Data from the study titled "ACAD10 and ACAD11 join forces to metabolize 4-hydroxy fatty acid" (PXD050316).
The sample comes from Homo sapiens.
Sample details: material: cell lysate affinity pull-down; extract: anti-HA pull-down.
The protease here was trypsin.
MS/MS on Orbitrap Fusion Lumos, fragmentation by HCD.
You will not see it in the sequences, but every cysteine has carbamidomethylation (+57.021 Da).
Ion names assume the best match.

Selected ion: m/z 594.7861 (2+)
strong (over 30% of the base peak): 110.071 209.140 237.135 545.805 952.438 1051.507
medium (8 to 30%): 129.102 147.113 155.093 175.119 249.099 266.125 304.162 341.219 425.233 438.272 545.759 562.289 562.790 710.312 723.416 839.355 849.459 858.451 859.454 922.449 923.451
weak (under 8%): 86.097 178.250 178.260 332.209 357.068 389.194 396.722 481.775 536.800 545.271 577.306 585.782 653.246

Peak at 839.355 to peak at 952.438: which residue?
For a gap of 113.083, the match is leucine or isoleucine (L/I), with residue mass 113.084.

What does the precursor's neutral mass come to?
Neutral mass: 1187.558 Da; formula: (m/z − 1.00728) × 2.

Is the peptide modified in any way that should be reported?
Modifications to report: none.

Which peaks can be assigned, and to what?
86.097 = immonium L/I, 110.071 = immonium H, 175.119 = y1, 209.140 = a2, 237.135 = b2, 304.162 = y2, 332.209 = b3-18, 585.782 = p-18^2, 710.312 = y5, 839.355 = y6, 952.438 = y7, 1051.507 = y8

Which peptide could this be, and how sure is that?
#1 HVLEYNEER [0.99]

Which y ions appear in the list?
y1, y2, y5, y6, y7 and y8.

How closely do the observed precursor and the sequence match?
Error in ppm: +0.5 (calculated m/z 594.7858).